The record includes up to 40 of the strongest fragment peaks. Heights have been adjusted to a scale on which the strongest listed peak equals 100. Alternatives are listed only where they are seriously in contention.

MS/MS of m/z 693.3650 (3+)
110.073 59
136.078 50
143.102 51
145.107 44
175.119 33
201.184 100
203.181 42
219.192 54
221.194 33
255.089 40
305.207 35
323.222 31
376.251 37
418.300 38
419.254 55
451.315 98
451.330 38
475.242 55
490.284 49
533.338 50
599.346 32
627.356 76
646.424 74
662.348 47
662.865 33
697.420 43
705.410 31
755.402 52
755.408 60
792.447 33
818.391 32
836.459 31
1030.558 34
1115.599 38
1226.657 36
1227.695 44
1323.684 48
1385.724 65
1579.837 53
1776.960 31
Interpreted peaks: y(1) +R 175.119 | y(3) +WN 475.242 | y(6) +DLD 818.391 | y(10) 1226.657 | y(11) +P 1323.684 | y(11)++ 662.348 | b(1) +(+304.21)-A 376.251 | b(2) +N 490.284 | b(3) +H 627.356 | b(4) +Q 755.408 | b(7)-H2O 1030.558 | a(3) 599.346 | immonium H 110.073
Best match: (+304.21)-ANHQPPVLVDLDWNR
Match probability: 99%
Also possible: none found
Modifications: an iTRAQ 8-plex tag on the N-terminus; Monoisotopic mass: 2077.1012 Da; Error: -13.5 ppm; Bonds covered: 8 of 14; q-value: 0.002; Measured neutral mass: 2077.073 Da; Order not fixed by the main ion series: P6-V9, D10-D12, W13-N14

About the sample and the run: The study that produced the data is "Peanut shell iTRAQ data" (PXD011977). Taxonomy: Arachis hypogaea. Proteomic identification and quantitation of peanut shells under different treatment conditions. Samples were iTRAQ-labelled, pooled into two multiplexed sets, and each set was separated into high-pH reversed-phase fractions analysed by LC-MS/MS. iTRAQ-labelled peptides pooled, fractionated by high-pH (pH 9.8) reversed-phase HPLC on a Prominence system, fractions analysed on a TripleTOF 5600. Experimental condition: run type: fraction series; material: shell; extract: high-pH reversed-phase peptide fraction; itraq channels: mixed treatment conditions. The sample was digested using trypsin. Spectrometer: TripleTOF 5600.